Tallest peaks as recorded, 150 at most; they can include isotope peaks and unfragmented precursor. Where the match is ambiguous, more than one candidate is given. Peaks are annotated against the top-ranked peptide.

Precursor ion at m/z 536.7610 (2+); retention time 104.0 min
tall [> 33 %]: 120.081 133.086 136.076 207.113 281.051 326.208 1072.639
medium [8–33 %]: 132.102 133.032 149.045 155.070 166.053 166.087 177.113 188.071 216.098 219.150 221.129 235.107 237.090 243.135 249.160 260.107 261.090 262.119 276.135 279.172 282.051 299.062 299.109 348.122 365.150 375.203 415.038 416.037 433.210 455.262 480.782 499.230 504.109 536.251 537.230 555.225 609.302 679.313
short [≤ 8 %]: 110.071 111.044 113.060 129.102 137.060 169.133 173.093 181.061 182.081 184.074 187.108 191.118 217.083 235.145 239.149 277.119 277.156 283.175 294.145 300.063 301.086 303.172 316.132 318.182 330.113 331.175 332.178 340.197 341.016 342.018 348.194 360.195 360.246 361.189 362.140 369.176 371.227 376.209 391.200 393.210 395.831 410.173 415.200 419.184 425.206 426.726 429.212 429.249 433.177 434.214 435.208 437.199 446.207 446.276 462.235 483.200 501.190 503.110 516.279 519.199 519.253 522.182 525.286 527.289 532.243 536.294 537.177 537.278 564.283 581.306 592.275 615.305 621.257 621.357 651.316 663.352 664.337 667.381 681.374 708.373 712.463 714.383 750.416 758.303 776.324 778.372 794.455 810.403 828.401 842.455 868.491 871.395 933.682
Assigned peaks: immonium F 120.081, immonium Y 136.076, a2 207.113, b2 235.107, y2-H2O 260.107, y2-NH3 261.090, y3-NH3 348.122, b3 348.194, internal-NFV 361.189, y3 365.150, internal-LNF 375.203, internal-LNF isotope 376.209, internal-YLN 391.200, y4-H2O 446.207, b4 462.235, a5 581.306, b5-NH3 592.275, b5 609.302, b6 708.373, b7-NH3 778.372
Suggested sequence: AYLNFVSQM
Match confidence: 0.95
PTMs: none; Chemical formula: C49H73N11O14S; Calculated mass: 1071.5059 Da; Error: +1.4 ppm; Explained intensity: 25%; Protein: Protein EFR3 homolog A (EFR3A, Q14156); Neutral mass: 1071.507 Da

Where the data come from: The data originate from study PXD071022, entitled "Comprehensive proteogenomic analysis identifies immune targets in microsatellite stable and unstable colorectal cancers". Species: Homo sapiens. Enzyme field: none; sample not digested. Which instrument? Orbitrap Ascend.